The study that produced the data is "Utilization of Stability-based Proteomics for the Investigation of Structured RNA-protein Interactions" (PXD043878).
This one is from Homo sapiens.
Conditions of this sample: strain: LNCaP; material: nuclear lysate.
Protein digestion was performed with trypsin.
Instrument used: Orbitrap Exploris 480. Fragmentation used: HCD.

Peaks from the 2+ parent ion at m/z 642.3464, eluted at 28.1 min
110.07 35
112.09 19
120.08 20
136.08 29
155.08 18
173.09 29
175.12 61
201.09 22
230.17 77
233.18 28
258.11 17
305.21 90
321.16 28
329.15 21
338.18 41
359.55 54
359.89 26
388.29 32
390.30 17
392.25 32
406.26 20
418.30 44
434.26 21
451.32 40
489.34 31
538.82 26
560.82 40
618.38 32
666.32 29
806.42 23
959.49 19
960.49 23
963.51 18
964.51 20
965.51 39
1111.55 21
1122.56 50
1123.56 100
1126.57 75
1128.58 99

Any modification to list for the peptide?
Yes, the peptide bears a TMTpro tag on the N-terminus.

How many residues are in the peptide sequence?
8 residues long.

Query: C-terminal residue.
Y (tyrosine).

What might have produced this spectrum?
(tmtpro)-LAEQAERY
Conf.: 95%

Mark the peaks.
{"112.09": "imm(R-NH3)", "136.08": "imm(Y)", "305.21": "whole tag", "321.16": "y2-NH3", "338.18": "y2", "390.30": "a1", "418.30": "b1", "489.34": "b2", "618.38": "b3", "666.32": "y5"}

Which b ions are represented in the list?
b1, b2 and b3.

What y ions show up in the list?
y2 and y5.